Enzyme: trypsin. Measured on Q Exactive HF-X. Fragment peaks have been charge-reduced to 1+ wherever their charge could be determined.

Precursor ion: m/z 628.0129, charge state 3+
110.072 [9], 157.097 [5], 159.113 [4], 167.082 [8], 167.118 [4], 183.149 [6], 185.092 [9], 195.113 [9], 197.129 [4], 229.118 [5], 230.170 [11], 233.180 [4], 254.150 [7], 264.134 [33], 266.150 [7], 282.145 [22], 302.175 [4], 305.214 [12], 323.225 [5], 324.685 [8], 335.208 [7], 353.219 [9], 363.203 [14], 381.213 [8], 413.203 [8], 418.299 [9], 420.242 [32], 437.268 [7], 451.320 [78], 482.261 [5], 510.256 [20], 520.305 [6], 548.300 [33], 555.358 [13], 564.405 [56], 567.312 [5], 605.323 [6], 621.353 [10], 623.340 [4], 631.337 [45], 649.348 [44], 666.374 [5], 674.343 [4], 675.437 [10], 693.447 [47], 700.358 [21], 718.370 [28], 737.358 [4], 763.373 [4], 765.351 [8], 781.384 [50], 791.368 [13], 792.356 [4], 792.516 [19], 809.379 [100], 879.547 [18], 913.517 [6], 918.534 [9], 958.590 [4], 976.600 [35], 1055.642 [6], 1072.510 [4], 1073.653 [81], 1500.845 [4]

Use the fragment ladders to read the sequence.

From precursor m/z 628.0129 and charge 3+, the neutral mass comes to 1881.017 Da.

y series, C-terminal residue first, counted from water plus a proton (19.018):
y1 451.320: +432.302 = K(+304.21)
y2 564.405: +113.085 = L/I
y3 693.447: +129.042 = E
y4 792.516: +99.069 = V
y5 879.547: +87.031 = S
y6 976.600: +97.053 = P
y7 1073.653: +97.053 = P
From the last y ion to the intact peptide (MH+): 808.37 = an unassigned stretch

b series, read from the N-terminus, starting from a proton (1.007):
b1 420.242: +419.235 = D with the terminal +304.21
b2 548.300: +128.058 = Q
b3 649.348: +101.048 = T
b4 809.379: +160.031 = C(+57.02)

We match the spectrum to [+304.2071]-DQTC[+57.0215]PPSVELK[+304.2071], calculated mass 1881.016 Da. The ladders do not distinguish L from I.

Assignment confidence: 99%
Peaks accounted for:
* 157.097 = int. PS-CO
* 167.082 = int. PS-H2O
* 167.118 = int. PP-CO
* 185.092 = int. PS
* 195.113 = int. PP
* 229.118 = int. VE
* 264.134 = int. PPS-H2O
* 282.145 = int. PPS
* 305.214 = whole tag
* 381.213 = int. PPSV
* 413.203 = int. PSVE
* 420.242 = b1
* 451.320 = y1
* 510.256 = int. PPSVE
* 520.305 = a2
* 548.300 = b2
* 564.405 = y2
* 621.353 = a3
* 623.340 = int. PPSVEL
* 631.337 = b3-H2O
* 649.348 = b3
* 675.437 = y3-H2O
* 693.447 = y3
* 781.384 = a4
* 791.368 = b4-H2O
* 792.356 = b4-NH3
* 792.516 = y4
* 809.379 = b4
* 879.547 = y5
* 958.590 = y6-H2O
* 976.600 = y6
* 1055.642 = y7-H2O
* 1072.510 = b7-H2O
* 1073.653 = y7